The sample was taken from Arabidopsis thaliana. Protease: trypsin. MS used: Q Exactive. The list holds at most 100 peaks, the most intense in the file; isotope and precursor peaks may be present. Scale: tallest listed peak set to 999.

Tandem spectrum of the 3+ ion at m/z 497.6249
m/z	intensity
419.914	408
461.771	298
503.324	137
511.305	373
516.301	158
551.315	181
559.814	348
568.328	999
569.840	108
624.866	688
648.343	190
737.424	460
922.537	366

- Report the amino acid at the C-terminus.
  Lysine, i.e. K.

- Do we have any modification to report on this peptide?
  Yes; carbamidomethylation on K6.

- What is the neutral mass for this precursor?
  Multiplying (m/z − 1.00728) by 3 gives a neutral mass of 1489.853 Da.

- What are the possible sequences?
  1. EIINVK[Carbamidomethyl]SFIDKK, probability 90%

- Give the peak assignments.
  y_4+ at 503.324, y_6+ +SF at 737.424, y_7+ +K[Carbamidomethyl] at 922.537, y_7++ at 461.771, y_8++ +V at 511.305, y_9++ +N at 568.328, y_10++ +I at 624.866, b_9++ at 551.315, y_9-NH3++ at 559.814

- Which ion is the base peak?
  mz=568.328; ion=y_9++; description=the last 9 residues (NVKSFIDKK), charge 2+